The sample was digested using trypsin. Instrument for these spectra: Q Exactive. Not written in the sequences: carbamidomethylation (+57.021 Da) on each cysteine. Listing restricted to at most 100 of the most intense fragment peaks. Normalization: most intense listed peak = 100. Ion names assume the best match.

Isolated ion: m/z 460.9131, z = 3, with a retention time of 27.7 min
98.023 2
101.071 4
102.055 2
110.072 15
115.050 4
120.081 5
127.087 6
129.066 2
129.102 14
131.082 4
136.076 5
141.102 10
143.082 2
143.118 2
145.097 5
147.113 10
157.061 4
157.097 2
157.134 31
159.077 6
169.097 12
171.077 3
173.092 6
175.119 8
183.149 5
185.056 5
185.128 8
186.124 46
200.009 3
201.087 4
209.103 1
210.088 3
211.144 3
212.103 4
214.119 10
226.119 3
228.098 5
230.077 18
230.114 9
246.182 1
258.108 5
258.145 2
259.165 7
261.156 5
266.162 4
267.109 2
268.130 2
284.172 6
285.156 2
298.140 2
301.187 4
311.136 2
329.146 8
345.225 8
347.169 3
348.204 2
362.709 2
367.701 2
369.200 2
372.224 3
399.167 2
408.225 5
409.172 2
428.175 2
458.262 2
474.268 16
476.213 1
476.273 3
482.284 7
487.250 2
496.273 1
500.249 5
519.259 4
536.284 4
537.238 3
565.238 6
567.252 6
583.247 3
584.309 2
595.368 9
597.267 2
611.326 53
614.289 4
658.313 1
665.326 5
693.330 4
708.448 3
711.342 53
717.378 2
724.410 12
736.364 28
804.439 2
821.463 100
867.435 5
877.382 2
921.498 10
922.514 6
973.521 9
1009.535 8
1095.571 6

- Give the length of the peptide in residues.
  Residue count: 13.

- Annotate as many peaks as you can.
  - y1 +R, 175.12
- y3 +AV, 345.23
- y4 +E, 474.27
- y5 +H, 611.33
- y6 +L, 724.41
- y6²⁺, 362.71
- y7 +P, 821.46
- y8 +T, 922.51
- y9 +S, 1009.54
- y11²⁺ +AS, 584.31
- b2 +NV, 214.12
- b3 +A, 285.16
- y7-NH3, 804.44
- y9-H2O²⁺, 496.27
- b3-NH3, 268.13
- a2, 186.12
- int. VAS, 258.15
- int. PLH, 348.20
- imm E, 102.06
- imm H, 110.07

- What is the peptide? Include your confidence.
  NVASSTPLHEAVR
Certainty: confident, 99%
Looks chimeric with: AIAEQFNK (2+), giving y1 147.11, b2 185.13, y2 261.16, y3 408.23, y4 536.28, y5 665.33, y6 736.36